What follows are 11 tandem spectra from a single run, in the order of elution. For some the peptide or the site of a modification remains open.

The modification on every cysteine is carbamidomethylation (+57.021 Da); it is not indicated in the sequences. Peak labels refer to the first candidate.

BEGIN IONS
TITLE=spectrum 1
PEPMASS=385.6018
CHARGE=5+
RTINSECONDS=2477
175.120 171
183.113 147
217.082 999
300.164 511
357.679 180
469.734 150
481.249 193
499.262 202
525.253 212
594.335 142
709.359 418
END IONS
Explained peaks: 175.120 y1 | 300.164 y4 2+ | 357.679 y5 2+ | 469.734 y7-NH3 2+ | 481.249 b4-H2O | 499.262 b4 | 594.335 b5-H2O | 709.359 b6-H2O
Best candidate: EVNRLDLEQLDMHRR - 90%
Backbone bonds with an ion: 4 of 14; Order taken from the database: E1-R4, L5-L10, M12-R14

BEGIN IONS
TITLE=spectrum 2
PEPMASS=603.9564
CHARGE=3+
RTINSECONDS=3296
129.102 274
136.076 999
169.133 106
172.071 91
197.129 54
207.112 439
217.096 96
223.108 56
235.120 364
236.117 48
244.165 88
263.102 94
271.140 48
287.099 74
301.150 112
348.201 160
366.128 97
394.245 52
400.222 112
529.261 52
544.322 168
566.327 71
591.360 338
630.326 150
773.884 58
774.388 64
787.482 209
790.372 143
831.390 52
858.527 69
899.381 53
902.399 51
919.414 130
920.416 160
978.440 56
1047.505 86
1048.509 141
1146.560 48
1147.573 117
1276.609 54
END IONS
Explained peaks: 978.440 y8
Best candidate: SGQTM(+15.99)VLVSHDMSFVR - 55% or SGQTMVLVSHDM(+15.99)SFVR - 5%

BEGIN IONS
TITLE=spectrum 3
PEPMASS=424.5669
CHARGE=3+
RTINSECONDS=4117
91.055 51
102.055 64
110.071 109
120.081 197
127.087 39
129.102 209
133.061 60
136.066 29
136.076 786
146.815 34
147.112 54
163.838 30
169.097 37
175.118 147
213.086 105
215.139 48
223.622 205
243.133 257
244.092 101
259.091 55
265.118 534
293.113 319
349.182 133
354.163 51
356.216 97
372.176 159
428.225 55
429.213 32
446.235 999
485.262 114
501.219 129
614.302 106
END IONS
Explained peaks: 102.055 imm E | 175.118 y1 | 215.139 a2 | 223.622 y4 2+ | 243.133 b2 | 259.091 int. EE | 349.182 y3 | 354.163 int. ELE-H2O | 356.216 b3 | 372.176 int. ELE | 428.225 y4-H2O | 429.213 y4-NH3 | 446.235 y4 | 485.262 b4 | 501.219 int. ELEE | 614.302 b5
Best candidate: IELEEIVPSSR - 99%
Backbone bonds with an ion: 7 of 10; Order taken from the database: I1-E2, I6-V7

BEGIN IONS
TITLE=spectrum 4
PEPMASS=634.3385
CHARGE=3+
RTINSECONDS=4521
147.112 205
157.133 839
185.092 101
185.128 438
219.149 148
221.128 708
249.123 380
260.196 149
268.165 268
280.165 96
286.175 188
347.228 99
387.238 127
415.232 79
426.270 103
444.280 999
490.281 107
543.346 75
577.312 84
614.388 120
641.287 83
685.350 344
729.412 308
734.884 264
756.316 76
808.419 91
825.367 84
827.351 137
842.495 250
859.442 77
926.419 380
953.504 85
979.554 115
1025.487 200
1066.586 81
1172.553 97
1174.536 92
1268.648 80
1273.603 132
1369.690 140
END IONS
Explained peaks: 147.112 y1 | 157.133 a2 | 185.092 int. PS | 185.128 b2 | 221.128 int. TF-CO | 249.123 int. TF | 260.196 y2 | 268.165 b3-H2O | 286.175 b3 | 347.228 y3 | 415.232 b4-H2O | 426.270 y4-H2O | 444.280 y4 | 490.281 y9 2+ | 543.346 y5 | 577.312 y11 2+ | 614.388 y6 | 685.350 y13 2+ | 729.412 y7 | 734.884 y14 2+ | 808.419 y15 2+ | 842.495 y8 | 979.554 y9 | 1066.586 y10 | 1268.648 y12 | 1369.690 y13
Best candidate: ALTFVTDSSHIDAVPSIK - 99%
Backbone bonds with an ion: 16 of 17; Order taken from the database: A1-L2

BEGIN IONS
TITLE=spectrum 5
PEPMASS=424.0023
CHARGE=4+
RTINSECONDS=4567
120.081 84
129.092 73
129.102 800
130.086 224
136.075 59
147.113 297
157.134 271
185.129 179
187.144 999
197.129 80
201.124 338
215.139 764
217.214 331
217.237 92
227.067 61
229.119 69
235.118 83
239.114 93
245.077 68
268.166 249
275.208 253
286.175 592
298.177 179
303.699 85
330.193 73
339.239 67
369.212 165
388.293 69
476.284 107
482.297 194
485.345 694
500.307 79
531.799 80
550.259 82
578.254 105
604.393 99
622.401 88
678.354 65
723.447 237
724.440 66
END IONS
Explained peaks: 129.102 y1-H2O | 130.086 y1-NH3 | 147.113 y1 | 157.134 int. LA-CO | 185.129 int. LA | 187.144 a2 | 197.129 b2-H2O | 201.124 int. DL-CO | 215.139 b2 | 227.067 int. ED-H2O | 229.119 int. DL | 235.118 int. HP | 239.114 int. TH | 245.077 int. ED | 268.166 b3-H2O | 275.208 y2 | 286.175 b3 | 339.239 int. PLK | 388.293 y3 | 476.284 y8 2+ | 482.297 b5-H2O | 485.345 y4 | 500.307 b5 | 531.799 y9-H2O 2+ | 622.401 y5 | 723.447 y6
Best candidate: TLAITLEDLTHPLKK - 99%
Backbone bonds with an ion: 10 of 14; Order taken from the database: T1-L2, I4-T5, L6-E7, D8-L9

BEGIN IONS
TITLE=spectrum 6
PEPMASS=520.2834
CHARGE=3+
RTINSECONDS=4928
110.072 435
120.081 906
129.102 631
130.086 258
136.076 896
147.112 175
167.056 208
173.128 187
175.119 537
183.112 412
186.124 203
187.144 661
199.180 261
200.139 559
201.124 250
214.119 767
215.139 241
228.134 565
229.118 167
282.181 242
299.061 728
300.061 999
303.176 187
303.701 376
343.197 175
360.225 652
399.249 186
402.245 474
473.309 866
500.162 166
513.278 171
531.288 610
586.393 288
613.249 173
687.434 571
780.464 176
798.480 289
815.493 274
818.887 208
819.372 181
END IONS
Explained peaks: 129.102 y1-H2O | 130.086 y1-NH3 | 147.112 y1 | 201.124 a2 | 229.118 b2 | 343.197 y3-NH3 | 360.225 y3 | 399.249 y7-H2O 2+ | 473.309 y4 | 586.393 y5 | 613.249 b6-H2O | 687.434 y6 | 798.480 y7-NH3 | 815.493 y7
Best candidate: LDDGETIQTIINVK - 99%
Backbone bonds with an ion: 7 of 13; Order taken from the database: L1-D2, D3-I7, N12-V13

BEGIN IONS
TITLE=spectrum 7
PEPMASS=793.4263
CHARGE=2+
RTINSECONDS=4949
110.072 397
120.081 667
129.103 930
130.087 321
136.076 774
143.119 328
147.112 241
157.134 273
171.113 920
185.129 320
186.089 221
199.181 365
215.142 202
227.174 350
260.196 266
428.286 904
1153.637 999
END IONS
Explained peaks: 129.103 y1-H2O | 130.087 y1-NH3 | 147.112 y1 | 157.134 a2 | 185.129 b2 | 260.196 y2 | 428.286 y4 | 1153.637 y11
Best candidate: ALM(+15.99)TPNGSWALPAIK - 90%
Backbone bonds with an ion: 5 of 14; Order taken from the database: A1-L2, M3-T4, P5-L11, P12-A13

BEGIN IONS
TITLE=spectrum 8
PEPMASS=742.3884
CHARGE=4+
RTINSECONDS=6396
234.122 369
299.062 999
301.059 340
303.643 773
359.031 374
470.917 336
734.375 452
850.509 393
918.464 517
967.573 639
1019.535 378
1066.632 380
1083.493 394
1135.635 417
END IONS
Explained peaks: 734.375 y6 | 850.509 b8-H2O | 918.464 y8-CH4SO | 967.573 b9 | 1066.632 b10 | 1083.493 y9
Best candidate: KILPDITSVVVFDTAFHTTM(+15.99)PEVAYR - 60%

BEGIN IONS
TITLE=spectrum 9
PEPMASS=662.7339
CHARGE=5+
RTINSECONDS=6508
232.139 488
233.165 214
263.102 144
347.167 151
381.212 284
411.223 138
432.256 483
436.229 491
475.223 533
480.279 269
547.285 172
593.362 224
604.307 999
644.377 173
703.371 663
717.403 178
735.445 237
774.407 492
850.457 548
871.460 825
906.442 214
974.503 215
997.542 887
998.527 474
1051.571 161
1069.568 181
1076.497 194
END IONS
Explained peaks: 381.212 y3 | 480.279 y4 | 593.362 y5 | 735.445 y7 | 850.457 y8 | 906.442 b26 3+ | 997.542 y9
Best candidate: DATDGVQSVHVAVNHPDEINTLFDAAIVYAK - 60%

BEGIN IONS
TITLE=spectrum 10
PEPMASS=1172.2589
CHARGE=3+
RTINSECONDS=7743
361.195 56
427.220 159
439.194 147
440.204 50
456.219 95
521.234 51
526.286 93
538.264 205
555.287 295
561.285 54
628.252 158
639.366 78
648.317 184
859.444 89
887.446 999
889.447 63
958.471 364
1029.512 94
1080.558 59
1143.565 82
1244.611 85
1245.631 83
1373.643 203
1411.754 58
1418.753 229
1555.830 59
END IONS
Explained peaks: 427.220 int. PVTE | 439.194 b5-NH3 | 456.219 b5 | 526.286 int. PVTEV | 538.264 b6-NH3 | 555.287 b6 | 561.285 y5 | 639.366 int. PVTEVI | 648.317 y6 | 887.446 y9 | 958.471 y10 | 1029.512 y11 | 1080.558 b11 | 1143.565 y12 | 1244.611 y13 | 1373.643 y14
Best candidate: GNGQVVPVTEVIGYIGSAGETIETNAAPAASADDLK - 90%
Backbone bonds with an ion: 11 of 35; Order taken from the database: G1-V5, P7-V11, I12-I22, P28-A30, A32-K36

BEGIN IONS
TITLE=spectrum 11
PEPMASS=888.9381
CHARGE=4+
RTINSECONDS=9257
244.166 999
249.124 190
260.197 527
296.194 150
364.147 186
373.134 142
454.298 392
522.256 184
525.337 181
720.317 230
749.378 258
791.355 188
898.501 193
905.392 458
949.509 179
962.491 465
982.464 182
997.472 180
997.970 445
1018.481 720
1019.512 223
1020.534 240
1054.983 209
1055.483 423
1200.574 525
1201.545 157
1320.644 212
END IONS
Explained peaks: 249.124 b2 | 260.197 y2 | 364.147 b3 | 373.134 int. DEQ | 522.256 y4 | 720.317 b6 | 749.378 y14 2+ | 791.355 b7 | 898.501 y8-CH4SO | 905.392 b8 | 962.491 y8 | 997.472 y18 2+ | 1018.481 b9 | 1054.983 y19 2+ | 1055.483 y19 2+ isotope | 1200.574 b11-H2O
Best candidate: TFDEQVANLVTILDGYFEGGGQHVNLNVM(+15.99)DLK - 90%
Backbone bonds with an ion: 12 of 31; Order taken from the database: T1-F2, E4-V6, V10-L13, G15-E18, G19-V24, N25-V28, M29-D30, L31-K32

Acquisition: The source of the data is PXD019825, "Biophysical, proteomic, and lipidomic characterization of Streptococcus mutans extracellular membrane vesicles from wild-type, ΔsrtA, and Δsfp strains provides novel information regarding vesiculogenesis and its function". Derived from Streptococcus mutans serotype C. Recorded for this sample: material: cytoplasmic membrane; medium: Terleckyj defined medium; genotype: srtA deletion. Peptides were produced with trypsin as the protease. Note that the instrument was Q Exactive HF.